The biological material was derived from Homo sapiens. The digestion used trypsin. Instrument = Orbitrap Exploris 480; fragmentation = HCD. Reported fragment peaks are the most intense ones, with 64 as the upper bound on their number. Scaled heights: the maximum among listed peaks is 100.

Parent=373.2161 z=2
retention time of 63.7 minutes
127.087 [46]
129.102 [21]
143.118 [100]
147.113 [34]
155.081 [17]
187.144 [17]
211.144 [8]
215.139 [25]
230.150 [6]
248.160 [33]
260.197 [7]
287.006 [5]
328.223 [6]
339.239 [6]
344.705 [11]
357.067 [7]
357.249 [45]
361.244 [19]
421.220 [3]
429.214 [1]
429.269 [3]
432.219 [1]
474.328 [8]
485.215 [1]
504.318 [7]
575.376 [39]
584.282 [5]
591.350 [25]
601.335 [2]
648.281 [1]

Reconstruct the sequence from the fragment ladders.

Converting the precursor at m/z 373.2161 (2+) to neutral mass gives 744.418 Da.

In the y series, reading runs from the C-terminus and begins at water plus a proton (19.018):
y1 147.113: +128.095 = K
y2 260.197: +113.084 = L/I
y3 357.249: +97.052 = P
y4 504.318: +147.069 = F
y5 591.350: +87.032 = S
From the final y ion to the whole peptide (MH+): 154.07 = possibly G + P

From these steps alone: [154.07 Da]SFPLK. Leu and Ile weigh the same, so both are written L.

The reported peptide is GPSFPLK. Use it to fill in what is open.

GP accounts for the 154.07 gap (calc. 154.074).
Whole peptide: calculated 744.417 Da, measured 744.418.

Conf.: 0.99
Interpreted peaks:
* 127.087 = a2+
* 129.102 = y1-H2O+
* 147.113 = y1+
* 155.081 = b2+
* 260.197 = y2+
* 339.239 = y3-H2O+
* 344.705 = y6++
* 357.249 = y3+
* 429.214 = internal-PSFP
* 504.318 = y4+
* 591.350 = y5+